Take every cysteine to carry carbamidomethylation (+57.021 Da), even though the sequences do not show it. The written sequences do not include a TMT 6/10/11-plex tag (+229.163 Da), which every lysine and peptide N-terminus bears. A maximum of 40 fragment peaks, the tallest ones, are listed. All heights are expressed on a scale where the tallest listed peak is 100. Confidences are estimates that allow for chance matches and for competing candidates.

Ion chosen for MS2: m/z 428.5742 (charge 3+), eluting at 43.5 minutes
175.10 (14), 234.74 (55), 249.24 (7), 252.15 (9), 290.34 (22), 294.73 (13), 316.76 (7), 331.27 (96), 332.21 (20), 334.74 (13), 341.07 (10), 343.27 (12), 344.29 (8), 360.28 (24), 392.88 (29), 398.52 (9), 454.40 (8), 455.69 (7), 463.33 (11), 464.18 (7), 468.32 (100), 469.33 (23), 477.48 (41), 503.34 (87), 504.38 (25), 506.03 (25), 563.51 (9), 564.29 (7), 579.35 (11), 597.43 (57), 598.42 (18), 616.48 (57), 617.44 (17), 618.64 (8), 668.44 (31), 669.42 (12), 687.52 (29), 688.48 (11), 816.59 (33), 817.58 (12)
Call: LCIAEHGVR, 0.99
Mods: only the fixed ones | Elemental formula: C52[13C]4H95N16[15N]O15S | Calculated monoisotopic mass: 1282.7019 Da | Explained intensity: 79% | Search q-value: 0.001
Peak assignments: y(1) at 175.10; y(3) at 331.27; y(4) at 468.32; y(4)^2 at 234.74; y(5) at 597.43; y(6) at 668.44; y(6)^2 at 334.74; b(1) at 343.27; b(2) at 503.34; b(3) at 616.48; b(4) at 687.52; b(5) at 816.59; b(6)^2 at 477.48; b(7)^2 at 506.03; y(5)-H2O at 579.35; y(5)-H2O^2 at 290.34; y(4) M+1 at 469.33; b(2) M+1 at 504.38; b(3) M+1 at 617.44; y(6) M+1 at 669.42; b(4) M+1 at 688.48; b(5) M+1 at 817.58

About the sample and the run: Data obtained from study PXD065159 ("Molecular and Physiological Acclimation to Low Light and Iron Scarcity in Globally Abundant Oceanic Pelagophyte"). Sample organism: Pelagomonas calceolata. The sample: strain: CCMP1756; material: cells; medium: Aquil synthetic seawater; mixed conditions: iron replete, deplete and resupply at high and low light, day and night, plus pooled reference; fraction: 10. The proteins had been digested by trypsin. MS/MS on LTQ Orbitrap Velos, fragmentation by CID. MS2 resolution: low (0.5 m/z tolerance).